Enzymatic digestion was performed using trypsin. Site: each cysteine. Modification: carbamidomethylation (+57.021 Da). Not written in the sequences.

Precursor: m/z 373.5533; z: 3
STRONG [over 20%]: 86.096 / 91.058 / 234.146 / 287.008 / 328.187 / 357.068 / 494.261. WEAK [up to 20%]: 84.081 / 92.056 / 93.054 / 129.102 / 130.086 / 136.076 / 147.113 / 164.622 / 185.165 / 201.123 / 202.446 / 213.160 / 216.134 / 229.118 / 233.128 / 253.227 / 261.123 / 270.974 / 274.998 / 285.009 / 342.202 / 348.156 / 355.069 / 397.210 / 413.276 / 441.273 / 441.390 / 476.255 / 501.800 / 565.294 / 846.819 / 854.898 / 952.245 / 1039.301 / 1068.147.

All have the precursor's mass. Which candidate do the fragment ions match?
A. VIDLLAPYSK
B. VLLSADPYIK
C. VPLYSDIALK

Option A, VIDLLAPYSK.

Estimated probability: 99%
Matched peaks: immonium L/I 86.096, b3+ 328.187, y2+ 234.146, y4+ 494.261, immonium K-NH3 84.081, int IDL 342.202, a2+ 185.165, int PY-CO 233.128, y1-H2O+ 129.102, y3+ 397.210, b4+ 441.273, b2+ 213.160, int ID 229.118, int ID-CO 201.123, y1+ 147.113, int PY 261.123, y1-NH3+ 130.086, y2-H2O+ 216.134, a4+ 413.276, immonium Y 136.076, int PYS 348.156, y4-H2O+ 476.255, y5+ 565.294